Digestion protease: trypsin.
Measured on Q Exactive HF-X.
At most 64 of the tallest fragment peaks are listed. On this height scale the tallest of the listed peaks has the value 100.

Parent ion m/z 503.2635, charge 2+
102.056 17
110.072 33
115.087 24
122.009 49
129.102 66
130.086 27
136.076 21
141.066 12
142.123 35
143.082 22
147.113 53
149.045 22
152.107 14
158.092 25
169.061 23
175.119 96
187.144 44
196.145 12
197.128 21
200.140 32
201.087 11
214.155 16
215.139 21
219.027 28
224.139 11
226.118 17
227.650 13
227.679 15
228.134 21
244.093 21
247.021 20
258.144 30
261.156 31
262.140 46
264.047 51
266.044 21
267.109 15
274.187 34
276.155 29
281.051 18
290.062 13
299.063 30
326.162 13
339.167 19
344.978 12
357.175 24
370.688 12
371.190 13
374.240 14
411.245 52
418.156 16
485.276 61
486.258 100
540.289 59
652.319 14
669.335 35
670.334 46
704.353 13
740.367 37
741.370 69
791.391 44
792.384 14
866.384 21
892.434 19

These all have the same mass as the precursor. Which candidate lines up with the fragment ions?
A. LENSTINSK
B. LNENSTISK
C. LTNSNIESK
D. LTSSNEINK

The answer is D.

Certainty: near certain
Identified fragments: 102.056 = immonium E | 129.102 = y1-H2O | 130.086 = y1-NH3 | 147.113 = y1 | 187.144 = a2 | 197.128 = b2-H2O | 215.139 = b2 | 261.156 = y2 | 339.167 = NEI-H2O internal | 357.175 = NEI internal | 371.190 = b4-H2O | 374.240 = y3 | 418.156 = SSNE internal | 485.276 = y4-H2O | 486.258 = y4-NH3 | 704.353 = y6 | 791.391 = y7 | 892.434 = y8